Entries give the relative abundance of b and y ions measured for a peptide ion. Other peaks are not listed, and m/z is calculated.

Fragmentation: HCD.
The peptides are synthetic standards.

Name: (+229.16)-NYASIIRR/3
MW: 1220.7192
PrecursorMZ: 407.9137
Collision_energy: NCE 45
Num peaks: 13
175.119 81 y1
279.198 1 y4^2+
322.714 2 y5^2+
331.220 2 y2
344.213 100 b1
358.232 2 y6^2+
439.764 2 y7^2+
444.304 3 y3
507.276 42 b2
578.314 19 b3
644.420 2 y5
665.346 9 b4
715.457 2 y6

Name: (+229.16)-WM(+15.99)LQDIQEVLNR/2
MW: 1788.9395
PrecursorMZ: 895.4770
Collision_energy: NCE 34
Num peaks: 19
175.119 34 y1
289.162 9 y2
402.246 16 y3
416.250 63 b1
501.314 39 y4
563.285 21 b2
630.357 11 y5
676.369 8 b3
758.416 13 y6
804.428 12 b4
871.500 100 y7
919.455 32 b5
986.527 20 y8
1032.539 10 b6
1114.585 19 y9
1160.597 5 b7
1227.669 19 y10
1289.640 8 b8
1374.705 6 y11

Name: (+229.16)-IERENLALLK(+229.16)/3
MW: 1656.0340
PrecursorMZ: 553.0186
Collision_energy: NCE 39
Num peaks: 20
245.184 3 y2^2+
314.703 9 b3^2+
343.254 16 b1
376.276 96 y1
379.224 12 b4^2+
436.245 27 b5^2+
472.297 16 b2
489.360 100 y2
492.787 19 b6^2+
528.306 42 b7^2+
584.848 51 b8^2+
593.379 19 y8^2+
602.444 66 y3
657.901 8 y9^2+
673.481 46 y4
757.441 4 b4
786.565 7 y5
1055.605 9 b7
1168.689 10 b8
1281.773 3 b9

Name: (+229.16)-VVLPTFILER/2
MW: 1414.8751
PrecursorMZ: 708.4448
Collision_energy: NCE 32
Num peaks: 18
175.119 64 y1
304.162 4 y2
329.239 82 b1
417.246 4 y3
428.307 65 b2
438.253 1 y7^2+
530.330 3 y4
541.391 82 b3
677.398 3 y5
739.492 18 b5
778.446 3 y6
875.499 84 y7
886.560 40 b6
988.583 44 y8
999.644 27 b7
1087.651 100 y9
1112.728 14 b8
1241.771 27 b9

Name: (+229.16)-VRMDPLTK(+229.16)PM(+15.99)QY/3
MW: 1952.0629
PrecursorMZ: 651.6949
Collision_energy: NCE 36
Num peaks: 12
182.081 1 y1
243.174 3 b2^2+
310.140 1 y2
366.207 100 b4^2+
414.734 1 b5^2+
471.276 2 b6^2+
554.228 3 y4
700.428 9 b8^2+
731.407 8 b4
911.486 1 y5
1042.592 2 b7
1222.670 4 y8

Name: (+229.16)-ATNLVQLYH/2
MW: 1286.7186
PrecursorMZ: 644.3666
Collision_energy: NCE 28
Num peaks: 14
156.077 100 y1
301.207 3 b1
319.140 45 y2
402.255 1 b2
432.224 11 y3
516.298 10 b3
560.283 6 y4
629.382 41 b4
659.351 2 y5
728.450 53 b5
856.509 96 b6
969.593 100 b7
987.526 2 y8
1132.656 83 b8

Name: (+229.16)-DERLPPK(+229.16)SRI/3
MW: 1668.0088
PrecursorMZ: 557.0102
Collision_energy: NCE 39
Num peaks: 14
132.102 3 y1
315.674 60 b3^2+
345.197 100 b1
372.216 11 b4^2+
375.235 3 y3
420.742 4 b5^2+
463.803 31 y6^2+
474.240 21 b2
598.395 16 y8^2+
630.341 9 b3
662.917 62 y9^2+
691.414 19 b8^2+
926.598 21 y6
1039.682 6 y7

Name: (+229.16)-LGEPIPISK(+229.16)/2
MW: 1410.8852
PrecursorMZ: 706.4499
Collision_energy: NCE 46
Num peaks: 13
343.254 59 b1
376.276 31 y1
400.276 67 b2
463.308 72 y2
529.318 100 b3
576.392 14 y3
626.371 59 b4
673.445 95 y4
739.455 20 b5
786.529 4 y5
836.508 1 b6
883.581 6 y6
949.592 1 b7

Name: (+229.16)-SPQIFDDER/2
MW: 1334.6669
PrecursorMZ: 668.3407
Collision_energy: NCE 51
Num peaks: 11
175.119 96 y1
304.162 100 y2
317.202 44 b1
341.146 1 y5^2+
414.255 3 b2
419.188 12 y3
534.215 1 y4
542.314 36 b3
655.398 3 b4
681.284 2 y5
794.368 1 y6

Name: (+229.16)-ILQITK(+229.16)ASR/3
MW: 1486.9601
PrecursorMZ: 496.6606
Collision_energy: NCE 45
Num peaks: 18
175.119 100 y1
262.151 10 y2
333.188 13 y3
343.254 97 b1
396.250 3 y5^2+
452.793 9 y6^2+
456.338 82 b2
516.822 8 y7^2+
573.364 32 y8^2+
578.397 7 b6^2+
584.397 77 b3
690.446 8 y4
697.481 16 b4
791.494 17 y5
798.529 10 b5
904.578 18 y6
1032.636 16 y7
1145.720 17 y8

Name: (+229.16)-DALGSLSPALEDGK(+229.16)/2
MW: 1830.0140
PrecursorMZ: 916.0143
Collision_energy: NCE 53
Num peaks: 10
345.197 100 b1
376.276 4 y1
416.234 43 b2
433.297 16 y2
529.318 15 b3
548.324 2 y3
586.340 17 b4
673.372 11 b5
786.456 1 b6
873.488 1 b7

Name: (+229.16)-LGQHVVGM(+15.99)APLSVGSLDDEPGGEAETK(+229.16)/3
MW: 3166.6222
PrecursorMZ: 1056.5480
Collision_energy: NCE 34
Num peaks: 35
333.200 38 b4^2+
343.254 4 b1
376.276 25 y1
382.734 23 b5^2+
400.276 4 b2
432.269 13 b6^2+
460.779 34 b7^2+
477.323 38 y2
509.274 17 y8^2+
528.334 22 b3
534.297 48 b8^2+
569.816 47 b9^2+
606.366 21 y3
618.342 7 b10^2+
665.393 53 b4
674.884 11 b11^2+
677.403 41 y4
718.400 5 b12^2+
764.462 51 b5
796.445 2 b14^2+
806.446 10 y5
863.530 41 b6
1017.541 100 y8
1067.587 16 b8
1138.624 24 b9
1146.584 15 y9
1261.611 13 y10
1348.761 3 b11
1376.638 14 y11
1435.793 2 b12
1489.722 4 y12
1576.754 4 y13
1633.775 12 y14
1732.844 1 y15
1819.876 2 y16

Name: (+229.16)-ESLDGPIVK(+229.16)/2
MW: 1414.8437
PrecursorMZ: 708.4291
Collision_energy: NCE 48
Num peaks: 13
359.213 100 b1
376.276 64 y1
446.245 58 b2
475.344 32 y2
559.329 13 b3
588.428 2 y3
674.356 50 b4
685.481 5 y4
731.377 25 b5
742.502 11 y5
828.430 7 b6
857.529 2 y6
941.514 2 b7

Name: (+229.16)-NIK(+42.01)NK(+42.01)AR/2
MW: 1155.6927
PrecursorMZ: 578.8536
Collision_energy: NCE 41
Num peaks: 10
175.119 100 y1
246.156 12 y2
344.213 73 b1
416.262 10 y3
457.297 39 b2
530.305 13 y4
627.403 25 b3
700.410 14 y5
741.446 25 b4
813.494 7 y6